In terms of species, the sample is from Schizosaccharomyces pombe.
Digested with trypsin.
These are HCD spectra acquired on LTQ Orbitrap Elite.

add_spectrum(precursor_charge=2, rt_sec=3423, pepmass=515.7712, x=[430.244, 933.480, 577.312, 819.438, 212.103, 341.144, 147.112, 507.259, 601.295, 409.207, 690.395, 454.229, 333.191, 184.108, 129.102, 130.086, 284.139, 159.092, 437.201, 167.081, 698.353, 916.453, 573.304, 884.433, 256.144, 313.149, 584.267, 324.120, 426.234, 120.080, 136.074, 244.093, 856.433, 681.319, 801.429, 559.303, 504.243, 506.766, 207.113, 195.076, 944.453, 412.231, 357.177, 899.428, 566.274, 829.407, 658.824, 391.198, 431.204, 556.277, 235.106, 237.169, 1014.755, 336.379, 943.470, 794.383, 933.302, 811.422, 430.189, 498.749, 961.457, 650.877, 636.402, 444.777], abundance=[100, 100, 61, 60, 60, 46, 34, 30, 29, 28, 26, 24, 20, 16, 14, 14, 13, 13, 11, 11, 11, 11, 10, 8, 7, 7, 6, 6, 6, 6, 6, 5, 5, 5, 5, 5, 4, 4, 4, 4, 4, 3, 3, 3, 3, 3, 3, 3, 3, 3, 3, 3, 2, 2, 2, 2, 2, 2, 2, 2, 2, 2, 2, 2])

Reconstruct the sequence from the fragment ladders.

The precursor's neutral mass is 1029.528 Da, given m/z 515.7712 and charge 2+.

The y-ion series, read from the C-terminus, with a start of 19.018 (water plus a proton):
y1 147.112: +128.094 = K
y2 333.191: +186.079 = W
y3 430.244: +97.053 = P
y4 577.312: +147.068 = F
y5 690.395: +113.083 = L/I
y6 819.438: +129.043 = E
y7 933.480: +114.042 = N
Gap from the last y ion to MH+: 97.06 = P

b fragments, read from the N-terminus, starting with one proton (1.007):
b2 212.103: +211.096 = a gap, perhaps N + P
b3 341.144: +129.041 = E
b4 454.229: +113.085 = L/I
b5 601.295: +147.066 = F
b6 698.353: +97.058 = P
b7 884.433: +186.080 = W
From the last b ion to the whole peptide (MH+, less water): 128.09 = K

Peptide matched to the spectrum: PNEIFPWK, computed mass 1029.528 Da. The ladders do not distinguish L from I.

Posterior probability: 0.99
Marked peaks: 147.112: y1, 333.191: y2, 430.244: y3, 577.312: y4, 690.395: y5, 819.438: y6, 933.480: y7, 212.103: b2, 341.144: b3, 454.229: b4, 601.295: b5, 698.353: b6, 884.433: b7, 129.102: y1-H2O, 130.086: y1-NH3, 412.231: y3-H2O, 559.303: y4-H2O, 801.429: y6-H2O, 916.453: y7-NH3, 195.076: b2-NH3, 324.120: b3-NH3, 437.201: b4-NH3, 584.267: b5-NH3, 681.319: b6-NH3, 184.108: a2, 313.149: a3, 426.234: a4, 573.304: a5, 856.433: a7, 506.766: prec-H2O++, 507.259: prec-NH3++, 244.093: internal NE, 256.144: internal PW-CO, 284.139: internal PW, 357.177: internal NEI, 431.204: internal FPW, 504.243: internal NEIF, 120.080: F immonium, 159.092: W immonium